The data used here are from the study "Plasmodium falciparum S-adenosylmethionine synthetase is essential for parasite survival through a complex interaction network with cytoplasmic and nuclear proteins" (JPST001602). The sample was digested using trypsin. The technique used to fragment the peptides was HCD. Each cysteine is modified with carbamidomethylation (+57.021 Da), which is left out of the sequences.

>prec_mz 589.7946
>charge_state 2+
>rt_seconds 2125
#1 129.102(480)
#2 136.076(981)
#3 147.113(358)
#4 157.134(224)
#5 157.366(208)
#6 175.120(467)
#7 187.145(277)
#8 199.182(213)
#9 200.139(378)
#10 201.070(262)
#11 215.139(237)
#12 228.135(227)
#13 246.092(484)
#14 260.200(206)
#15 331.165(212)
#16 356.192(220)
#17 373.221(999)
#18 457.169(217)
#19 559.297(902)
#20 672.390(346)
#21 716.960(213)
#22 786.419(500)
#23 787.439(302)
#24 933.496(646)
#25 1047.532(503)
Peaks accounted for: 175.120 is y(1) | 373.221 is y(3) | 559.297 is y(4) | 672.390 is y(5) | 786.419 is y(6) | 933.496 is y(7) | 1047.532 is y(8) | 246.092 is b(2) | 356.192 is y(3)-17 | 200.139 is internal-NL-28 | 228.135 is internal-NL
Rank 1: MNFNLWPTR
P(correct): 99%
Formula: C54H79N15O13S; Share of listed intensity explained: 56%; Observed mass: 1177.575 Da; Stretches of unproven order: P7-T8